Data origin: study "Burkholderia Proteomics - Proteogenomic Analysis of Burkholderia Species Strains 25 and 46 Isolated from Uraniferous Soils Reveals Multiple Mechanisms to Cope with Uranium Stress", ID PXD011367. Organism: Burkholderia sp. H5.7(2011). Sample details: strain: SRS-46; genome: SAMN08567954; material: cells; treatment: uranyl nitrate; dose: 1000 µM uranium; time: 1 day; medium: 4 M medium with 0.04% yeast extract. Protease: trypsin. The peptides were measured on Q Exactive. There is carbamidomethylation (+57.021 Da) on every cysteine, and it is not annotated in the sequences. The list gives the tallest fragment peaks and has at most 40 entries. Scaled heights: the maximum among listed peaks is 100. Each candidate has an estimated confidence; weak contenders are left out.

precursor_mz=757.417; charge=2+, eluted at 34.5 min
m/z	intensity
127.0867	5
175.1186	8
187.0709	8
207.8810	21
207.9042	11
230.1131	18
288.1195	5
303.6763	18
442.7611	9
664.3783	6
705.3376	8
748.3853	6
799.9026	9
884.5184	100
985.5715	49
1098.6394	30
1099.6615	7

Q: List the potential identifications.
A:
* GETQLTPEEKLLR 0.99

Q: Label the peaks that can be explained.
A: 175.12 y1, 187.07 b2, 230.11 internal TQ, 288.12 b3, 442.76 y7++, 664.38 y11++, 884.52 y7, 985.57 y8, 1098.64 y9